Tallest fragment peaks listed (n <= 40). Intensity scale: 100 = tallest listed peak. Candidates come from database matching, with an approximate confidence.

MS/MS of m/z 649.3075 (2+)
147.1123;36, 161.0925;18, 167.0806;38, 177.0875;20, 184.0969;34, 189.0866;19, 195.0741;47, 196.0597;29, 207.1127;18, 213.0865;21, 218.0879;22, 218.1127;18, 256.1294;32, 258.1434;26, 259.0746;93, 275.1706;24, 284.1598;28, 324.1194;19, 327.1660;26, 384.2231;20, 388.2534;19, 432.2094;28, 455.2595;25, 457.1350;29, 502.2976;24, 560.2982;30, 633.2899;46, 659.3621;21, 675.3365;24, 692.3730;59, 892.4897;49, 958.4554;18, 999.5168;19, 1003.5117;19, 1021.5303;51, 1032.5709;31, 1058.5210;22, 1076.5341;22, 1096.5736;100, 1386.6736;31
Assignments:
147.11  y1+ +K
275.17  y2+ +Q
388.25  y3+ +L
502.30  y4+ +N
692.37  y5+ +W[+3.9949]
892.49  y7+ +SI
1021.53  y8+ +E
258.14  y2-NH3+
675.34  y5-NH3+
1003.51  y8-H2O+
213.09  b2-CH4SO+
259.07  b2-H2O+
Best match: EM[+15.9949]ESIW[+3.9949]NLQK
Assignment confidence: probable, 90%
Chemical formula: C55H88N14O20S | Calculated mass: 1296.6020 Da | Bonds covered: 7 of 9 | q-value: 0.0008 | Species: Homo sapiens

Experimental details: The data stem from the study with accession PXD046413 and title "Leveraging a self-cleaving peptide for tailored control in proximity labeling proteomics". The sample is from Homo sapiens. Sample conditions: material: cells; extract: streptavidin pull-down of biotinylated proteins. Proteins were proteolysed with trypsin. MS/MS acquired on Q Exactive HF. Processing: isotope clusters collapsed and converted to charge 1; other peaks left as measured.